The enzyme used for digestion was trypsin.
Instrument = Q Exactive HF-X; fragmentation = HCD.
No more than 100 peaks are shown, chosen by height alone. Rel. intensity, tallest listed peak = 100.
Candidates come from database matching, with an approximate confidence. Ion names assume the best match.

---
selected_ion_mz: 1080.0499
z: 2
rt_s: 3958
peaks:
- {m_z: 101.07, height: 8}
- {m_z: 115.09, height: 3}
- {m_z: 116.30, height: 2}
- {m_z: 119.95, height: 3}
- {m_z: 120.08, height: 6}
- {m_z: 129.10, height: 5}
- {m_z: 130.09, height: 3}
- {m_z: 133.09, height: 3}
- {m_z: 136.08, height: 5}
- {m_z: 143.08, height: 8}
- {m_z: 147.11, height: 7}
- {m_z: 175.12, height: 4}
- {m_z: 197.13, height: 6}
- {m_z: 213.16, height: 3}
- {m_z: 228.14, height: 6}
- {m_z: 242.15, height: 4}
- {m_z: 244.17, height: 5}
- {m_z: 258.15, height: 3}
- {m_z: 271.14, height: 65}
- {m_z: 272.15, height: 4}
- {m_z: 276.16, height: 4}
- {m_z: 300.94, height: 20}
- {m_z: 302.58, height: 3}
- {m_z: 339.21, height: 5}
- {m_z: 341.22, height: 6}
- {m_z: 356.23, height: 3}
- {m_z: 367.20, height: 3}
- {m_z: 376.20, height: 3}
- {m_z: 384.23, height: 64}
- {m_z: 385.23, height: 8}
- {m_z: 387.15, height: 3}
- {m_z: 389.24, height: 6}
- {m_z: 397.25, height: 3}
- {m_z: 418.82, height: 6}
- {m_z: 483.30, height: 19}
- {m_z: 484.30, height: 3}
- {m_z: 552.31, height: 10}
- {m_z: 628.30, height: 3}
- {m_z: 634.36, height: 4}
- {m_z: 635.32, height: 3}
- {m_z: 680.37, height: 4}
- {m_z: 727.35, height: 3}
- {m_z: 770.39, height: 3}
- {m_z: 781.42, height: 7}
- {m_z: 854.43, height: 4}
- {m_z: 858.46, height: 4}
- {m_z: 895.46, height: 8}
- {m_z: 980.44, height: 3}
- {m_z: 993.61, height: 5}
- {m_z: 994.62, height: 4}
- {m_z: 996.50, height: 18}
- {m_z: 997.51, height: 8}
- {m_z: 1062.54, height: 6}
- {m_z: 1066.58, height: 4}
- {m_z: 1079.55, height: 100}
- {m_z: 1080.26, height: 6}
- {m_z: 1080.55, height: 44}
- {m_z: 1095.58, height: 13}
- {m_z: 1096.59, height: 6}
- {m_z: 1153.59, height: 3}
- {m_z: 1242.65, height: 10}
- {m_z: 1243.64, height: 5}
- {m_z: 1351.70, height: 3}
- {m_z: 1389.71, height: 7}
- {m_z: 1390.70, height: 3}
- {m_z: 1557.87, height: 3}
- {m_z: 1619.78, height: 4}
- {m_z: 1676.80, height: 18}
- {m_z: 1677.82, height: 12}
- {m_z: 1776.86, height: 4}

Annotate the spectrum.
147.11: y1 +K, 276.16: y2 +E, 389.24: y3 +L, 552.31: y4 +Y, 680.37: y5 +Q, 781.42: y6 +T, 895.46: y7 +N, 996.50: y8 +T, 1095.58: y9 +V, 1242.65: y10 +F, 1389.71: y11 +F, 1619.78: y13 +DD, 1676.80: y14 +G, 143.08: b1 +(+43.01)-V, 271.14: b2 +Q, 384.23: b3 +L, 483.30: b4 +V, 129.10: y1-H2O, 130.09: y1-NH3, 258.15: y2-H2O, 367.20: b3-NH3, 115.09: a1, 356.23: a3, 213.16: int(LV), 242.15: int(QL), 341.22: int(QLV), 387.15: int(VGDD), 101.07: Imm-Q, 120.08: Imm-F, 136.08: Imm-Y, 272.15: b2 M+1, 385.23: b3 M+1, 484.30: b4 M+1, 997.51: y8 M+1, 1096.59: y9 M+1

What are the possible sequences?
* (+43.01)-VQLVGDDFFVTNTQYLEK [very likely, 85%]